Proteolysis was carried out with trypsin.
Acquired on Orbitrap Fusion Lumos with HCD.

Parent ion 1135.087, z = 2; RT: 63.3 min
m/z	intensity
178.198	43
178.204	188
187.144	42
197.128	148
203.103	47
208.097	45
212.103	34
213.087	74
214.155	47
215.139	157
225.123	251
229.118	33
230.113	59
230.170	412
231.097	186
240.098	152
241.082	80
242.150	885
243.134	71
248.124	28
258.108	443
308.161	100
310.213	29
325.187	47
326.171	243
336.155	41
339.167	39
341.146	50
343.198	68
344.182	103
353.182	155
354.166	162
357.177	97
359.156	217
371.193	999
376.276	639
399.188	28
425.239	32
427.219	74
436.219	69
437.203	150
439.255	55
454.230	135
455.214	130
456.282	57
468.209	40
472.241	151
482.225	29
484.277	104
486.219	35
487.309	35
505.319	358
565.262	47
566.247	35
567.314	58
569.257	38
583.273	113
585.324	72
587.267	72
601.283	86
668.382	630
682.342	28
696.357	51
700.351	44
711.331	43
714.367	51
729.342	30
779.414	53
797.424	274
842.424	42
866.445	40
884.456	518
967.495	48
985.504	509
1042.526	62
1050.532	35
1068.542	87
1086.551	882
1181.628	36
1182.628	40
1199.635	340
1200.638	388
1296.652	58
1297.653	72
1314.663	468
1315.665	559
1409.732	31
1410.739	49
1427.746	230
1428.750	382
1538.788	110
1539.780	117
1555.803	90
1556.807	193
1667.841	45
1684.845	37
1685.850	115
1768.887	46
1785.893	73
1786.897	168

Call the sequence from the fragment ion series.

Precursor m/z 1135.087, charge 2+, neutral mass 2268.159 Da.

y ions in order from the C-terminus, measured from water plus a proton (19.018):
y1 376.276: +357.258 = K(+229.16)
y2 505.319: +129.043 = E
y3 668.382: +163.063 = Y
y4 797.424: +129.042 = E
y5 884.456: +87.032 = S
y6 985.504: +101.048 = T
y7 1086.551: +101.047 = T
y8 1199.635: +113.084 = L/I
y9 1314.663: +115.028 = D
y10 1427.746: +113.083 = L/I
y11 1555.803: +128.057 = Q
y12 1684.845: +129.042 = E
y13 1785.893: +101.048 = T
Interval from the last y ion to the full peptide (MH+): 483.27 = a gap of unknown composition

For the b series, read from the N-terminus and start from a proton (1.007):
b2 242.150: +241.143 = maybe L/I + Q; order not shown
b3 371.193: +129.043 = E
b4 484.277: +113.084 = L/I
b5 585.324: +101.047 = T
b6 714.367: +129.043 = E
b7 842.424: +128.057 = Q

So far the sequence reads <241.143>ELTEQLDLTTSEYEK(+229.16), with masses in place of the unread parts. Mass does not tell L from I, so L stands for either.

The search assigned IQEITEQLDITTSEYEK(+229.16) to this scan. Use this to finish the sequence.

241.143: IQ, 241.143 by calculation
The whole peptide comes to 2268.158 Da, against 2268.159 measured.

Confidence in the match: confident
Fragment annotation:
376.276 → y1
505.319 → y2
668.382 → y3
797.424 → y4
884.456 → y5
985.504 → y6
1086.551 → y7
1199.635 → y8
1314.663 → y9
1427.746 → y10
1555.803 → y11
1684.845 → y12
1785.893 → y13
242.150 → b2
371.193 → b3
484.277 → b4
585.324 → b5
714.367 → b6
842.424 → b7
487.309 → y2-H2O
779.414 → y4-H2O
866.445 → y5-H2O
967.495 → y6-H2O
1068.542 → y7-H2O
1181.628 → y8-H2O
1296.652 → y9-H2O
1409.732 → y10-H2O
1538.788 → y11-NH3
225.123 → b2-NH3
353.182 → b3-H2O
354.166 → b3-NH3
567.314 → b5-H2O
696.357 → b6-H2O
214.155 → a2
343.198 → a3
456.282 → a4
187.144 → IT-CO internal
197.128 → IT-H2O internal
203.103 → TT internal
213.087 → TE-H2O internal
215.139 → IT internal
229.118 → LD internal
230.113 → QE-CO internal
231.097 → TE internal
240.098 → QE-H2O internal
243.134 → EI internal
258.108 → QE internal
326.171 → EIT-H2O internal
341.146 → TEQ-H2O internal
344.182 → EIT internal
357.177 → QLD internal
359.156 → TEQ internal
472.241 → QEIT internal
486.219 → EQLD internal
230.170 → intact tag
1182.628 → y8-H2O iso1
1200.638 → y8 iso1
1297.653 → y9-H2O iso1
1315.665 → y9 iso1
1410.739 → y10-H2O iso1
1428.750 → y10 iso1
1539.780 → y11-NH3 iso1